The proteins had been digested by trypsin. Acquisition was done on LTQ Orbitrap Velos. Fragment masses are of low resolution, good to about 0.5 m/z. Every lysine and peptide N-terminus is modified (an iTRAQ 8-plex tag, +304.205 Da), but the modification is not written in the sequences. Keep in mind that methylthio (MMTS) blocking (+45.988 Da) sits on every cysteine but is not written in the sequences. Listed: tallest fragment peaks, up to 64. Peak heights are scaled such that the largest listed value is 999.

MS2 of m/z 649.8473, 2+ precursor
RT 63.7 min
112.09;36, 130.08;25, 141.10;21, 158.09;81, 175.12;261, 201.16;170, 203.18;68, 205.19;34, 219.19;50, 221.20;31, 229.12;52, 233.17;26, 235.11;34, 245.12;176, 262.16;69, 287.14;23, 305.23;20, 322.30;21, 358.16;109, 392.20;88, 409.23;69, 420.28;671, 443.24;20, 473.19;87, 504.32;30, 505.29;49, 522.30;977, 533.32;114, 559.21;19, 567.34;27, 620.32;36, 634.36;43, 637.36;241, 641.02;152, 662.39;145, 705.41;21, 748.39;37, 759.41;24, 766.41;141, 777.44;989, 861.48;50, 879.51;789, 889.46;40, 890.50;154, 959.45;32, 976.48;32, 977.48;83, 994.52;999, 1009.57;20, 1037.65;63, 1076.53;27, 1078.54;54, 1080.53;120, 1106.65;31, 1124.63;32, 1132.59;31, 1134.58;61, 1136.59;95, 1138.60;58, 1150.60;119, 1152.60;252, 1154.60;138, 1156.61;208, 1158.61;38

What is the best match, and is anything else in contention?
{"DLEDLFSR": 0.99}

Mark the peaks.
158.09 y1-NH3; 175.12 y1; 245.12 y2-NH3; 262.16 y2; 392.20 a1 or y3-NH3; 409.23 y3; 420.28 b1; 504.32 y4-H2O; 522.30 y4; 533.32 b2; 620.32 y5-NH3; 634.36 a3; 637.36 y5; 641.02 parent-H2O 2+; 662.39 b3; 748.39 y6-H2O; 759.41 b4-H2O; 766.41 y6; 777.44 b4; 861.48 y7-H2O; 879.51 y7; 890.50 b5; 1009.57 a6; 1037.65 b6; 1106.65 b7-H2O; 1124.63 b7